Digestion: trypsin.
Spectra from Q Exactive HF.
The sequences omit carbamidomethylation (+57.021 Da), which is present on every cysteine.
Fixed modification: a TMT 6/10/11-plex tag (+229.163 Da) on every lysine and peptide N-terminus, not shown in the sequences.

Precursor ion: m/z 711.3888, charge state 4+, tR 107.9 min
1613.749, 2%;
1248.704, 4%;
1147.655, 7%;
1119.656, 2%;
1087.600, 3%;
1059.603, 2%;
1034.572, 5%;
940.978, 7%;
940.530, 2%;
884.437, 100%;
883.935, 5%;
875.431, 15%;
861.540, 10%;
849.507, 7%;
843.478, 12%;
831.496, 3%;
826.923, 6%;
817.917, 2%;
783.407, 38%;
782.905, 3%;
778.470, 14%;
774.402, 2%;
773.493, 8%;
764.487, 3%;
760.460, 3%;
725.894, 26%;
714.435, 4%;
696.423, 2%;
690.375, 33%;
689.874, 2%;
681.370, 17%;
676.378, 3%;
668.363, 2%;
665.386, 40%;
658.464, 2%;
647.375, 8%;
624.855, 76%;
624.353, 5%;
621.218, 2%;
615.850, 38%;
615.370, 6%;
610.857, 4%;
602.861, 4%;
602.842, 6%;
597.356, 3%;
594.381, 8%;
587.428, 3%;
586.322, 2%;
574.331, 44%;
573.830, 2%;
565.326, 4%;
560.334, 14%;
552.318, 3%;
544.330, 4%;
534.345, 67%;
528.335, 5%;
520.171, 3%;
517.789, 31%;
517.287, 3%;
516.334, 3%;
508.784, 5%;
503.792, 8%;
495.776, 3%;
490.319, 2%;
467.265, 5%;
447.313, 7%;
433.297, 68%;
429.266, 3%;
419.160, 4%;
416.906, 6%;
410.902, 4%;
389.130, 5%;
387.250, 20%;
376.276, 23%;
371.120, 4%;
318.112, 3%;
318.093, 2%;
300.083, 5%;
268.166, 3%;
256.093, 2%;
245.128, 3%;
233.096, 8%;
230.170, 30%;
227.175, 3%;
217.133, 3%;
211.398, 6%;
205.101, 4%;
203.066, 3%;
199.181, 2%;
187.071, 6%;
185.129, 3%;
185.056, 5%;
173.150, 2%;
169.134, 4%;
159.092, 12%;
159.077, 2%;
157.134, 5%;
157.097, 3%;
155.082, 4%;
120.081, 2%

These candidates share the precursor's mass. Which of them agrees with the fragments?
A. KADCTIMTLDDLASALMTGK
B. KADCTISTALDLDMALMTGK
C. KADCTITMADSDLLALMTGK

Option C. Matched b and y fragment ions: 16 for A, 16 for B and 23 for C.

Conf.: very strong, 99%
Fragment ions:
mz,ion
157.134,internal LA-CO
159.077,internal TG
185.056,internal DS-H2O
185.129,internal LA
187.071,internal AD
199.181,internal LL-CO
203.066,internal DS
205.101,internal TM-CO
227.175,internal LL
230.170,tag ion
233.096,internal TM
300.083,internal DSD-H2O
318.093,internal DSD
318.112,internal MAD
376.276,y1
387.250,b3^2
389.130,internal ADSD
419.160,internal TMAD
433.297,y2
467.265,b4^2
508.784,b5-H2O^2
516.334,y3-H2O
517.789,b5^2
534.345,y3
565.326,b6-H2O^2
574.331,b6^2
587.428,b1
615.850,b7-H2O^2
624.855,b7^2
647.375,y4-H2O
658.464,b2
665.386,y4
681.370,b8-H2O^2
690.375,b8^2
725.894,b9^2
760.460,y5-H2O
773.493,b3
774.402,b10-H2O^2
778.470,y5
783.407,b10^2
817.917,b11-H2O^2
826.923,b11^2
831.496,y6-H2O
849.507,y6
875.431,b12-H2O^2
884.437,b12^2
940.978,b13^2
1034.572,b5
1119.656,a6
1147.655,b6
1248.704,b7
Probable second peptide in the scan: AAGVSVEPFWPGLFAK [z=3] - b3 429.266, y2 447.313, b4 528.335, y3 594.381, b5 615.370, b6 714.435, y5 764.487, b7 843.478, y6 861.540, b8 940.530, b9 1087.600